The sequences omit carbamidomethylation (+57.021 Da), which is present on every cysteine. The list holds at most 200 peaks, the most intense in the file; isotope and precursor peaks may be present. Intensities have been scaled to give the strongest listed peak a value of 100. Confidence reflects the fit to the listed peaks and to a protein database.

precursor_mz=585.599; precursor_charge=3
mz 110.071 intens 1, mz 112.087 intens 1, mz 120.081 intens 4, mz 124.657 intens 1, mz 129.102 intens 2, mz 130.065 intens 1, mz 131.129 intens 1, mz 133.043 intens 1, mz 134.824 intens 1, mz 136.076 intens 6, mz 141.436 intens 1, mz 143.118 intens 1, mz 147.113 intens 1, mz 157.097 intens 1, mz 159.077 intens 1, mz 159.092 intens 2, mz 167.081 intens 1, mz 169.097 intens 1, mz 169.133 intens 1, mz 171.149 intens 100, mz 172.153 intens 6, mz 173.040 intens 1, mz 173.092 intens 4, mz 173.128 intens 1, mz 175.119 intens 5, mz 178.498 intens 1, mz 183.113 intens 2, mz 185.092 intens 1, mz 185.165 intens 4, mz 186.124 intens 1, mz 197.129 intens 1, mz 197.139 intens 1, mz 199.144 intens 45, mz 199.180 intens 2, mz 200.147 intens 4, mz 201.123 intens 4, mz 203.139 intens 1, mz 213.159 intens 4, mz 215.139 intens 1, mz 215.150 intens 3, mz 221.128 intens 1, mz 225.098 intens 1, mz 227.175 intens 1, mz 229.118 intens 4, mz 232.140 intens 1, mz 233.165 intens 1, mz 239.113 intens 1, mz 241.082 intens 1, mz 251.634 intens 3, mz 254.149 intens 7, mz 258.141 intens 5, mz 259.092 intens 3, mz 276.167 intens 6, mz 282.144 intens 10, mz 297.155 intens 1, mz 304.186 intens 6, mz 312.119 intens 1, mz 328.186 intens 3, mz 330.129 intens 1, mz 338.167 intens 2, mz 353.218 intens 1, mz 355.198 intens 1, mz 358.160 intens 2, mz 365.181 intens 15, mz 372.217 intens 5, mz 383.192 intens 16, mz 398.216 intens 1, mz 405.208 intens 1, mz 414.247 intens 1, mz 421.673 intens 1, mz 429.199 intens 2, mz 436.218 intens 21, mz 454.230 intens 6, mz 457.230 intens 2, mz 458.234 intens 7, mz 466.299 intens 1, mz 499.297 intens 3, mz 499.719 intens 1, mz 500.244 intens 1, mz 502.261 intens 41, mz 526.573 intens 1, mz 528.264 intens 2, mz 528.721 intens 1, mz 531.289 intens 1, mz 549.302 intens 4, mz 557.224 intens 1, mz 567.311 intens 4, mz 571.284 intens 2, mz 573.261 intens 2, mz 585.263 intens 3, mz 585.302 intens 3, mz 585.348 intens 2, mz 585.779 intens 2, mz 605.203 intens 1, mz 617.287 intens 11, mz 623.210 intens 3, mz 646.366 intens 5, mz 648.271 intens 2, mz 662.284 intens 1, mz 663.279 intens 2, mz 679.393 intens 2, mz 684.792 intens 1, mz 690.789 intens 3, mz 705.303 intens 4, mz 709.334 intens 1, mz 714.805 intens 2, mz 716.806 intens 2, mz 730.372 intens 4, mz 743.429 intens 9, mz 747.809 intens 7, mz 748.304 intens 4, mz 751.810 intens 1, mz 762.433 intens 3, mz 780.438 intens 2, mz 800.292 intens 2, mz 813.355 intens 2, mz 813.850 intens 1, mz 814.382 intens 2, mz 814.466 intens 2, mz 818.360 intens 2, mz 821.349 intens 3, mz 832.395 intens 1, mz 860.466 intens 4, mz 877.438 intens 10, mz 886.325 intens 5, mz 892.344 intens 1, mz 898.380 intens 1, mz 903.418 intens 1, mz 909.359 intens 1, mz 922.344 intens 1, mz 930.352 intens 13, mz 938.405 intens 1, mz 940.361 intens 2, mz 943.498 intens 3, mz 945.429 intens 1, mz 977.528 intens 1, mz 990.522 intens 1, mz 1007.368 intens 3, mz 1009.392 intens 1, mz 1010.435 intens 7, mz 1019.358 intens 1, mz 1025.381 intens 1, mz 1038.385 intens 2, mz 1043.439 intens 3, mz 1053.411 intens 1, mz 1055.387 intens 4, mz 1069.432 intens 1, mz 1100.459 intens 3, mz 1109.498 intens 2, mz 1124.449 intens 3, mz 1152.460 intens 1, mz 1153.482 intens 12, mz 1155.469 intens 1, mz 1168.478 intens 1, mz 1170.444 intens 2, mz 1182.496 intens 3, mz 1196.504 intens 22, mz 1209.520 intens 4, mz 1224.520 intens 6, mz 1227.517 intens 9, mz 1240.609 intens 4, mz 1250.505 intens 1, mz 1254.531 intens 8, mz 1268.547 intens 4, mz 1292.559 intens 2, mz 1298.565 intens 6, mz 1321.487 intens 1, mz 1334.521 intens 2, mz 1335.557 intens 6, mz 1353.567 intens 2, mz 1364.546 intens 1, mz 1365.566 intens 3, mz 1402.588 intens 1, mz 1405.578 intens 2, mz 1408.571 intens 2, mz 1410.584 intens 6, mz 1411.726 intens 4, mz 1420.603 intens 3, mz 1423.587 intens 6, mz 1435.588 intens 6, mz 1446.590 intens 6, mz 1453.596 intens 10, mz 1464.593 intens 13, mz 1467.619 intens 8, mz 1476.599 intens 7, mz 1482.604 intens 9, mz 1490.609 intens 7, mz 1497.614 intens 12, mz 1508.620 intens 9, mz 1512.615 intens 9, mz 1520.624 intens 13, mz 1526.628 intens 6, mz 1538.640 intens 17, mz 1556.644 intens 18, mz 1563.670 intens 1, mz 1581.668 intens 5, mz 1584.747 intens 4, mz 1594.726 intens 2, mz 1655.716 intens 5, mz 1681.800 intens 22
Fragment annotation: none
ID: no reliable match
Observed mass: 1753.775 Da

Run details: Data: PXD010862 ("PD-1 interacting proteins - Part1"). Derived from Mus musculus. Sample conditions: material: CD4+ effector T cells; extract: Strep-Tactin affinity purification of PD-1 complexes. Peptides were produced with trypsin as the protease. Data acquired on Orbitrap Fusion Lumos. The peak lists were processed by MaxQuant, which moves fragments of known charge to their 1+ m/z.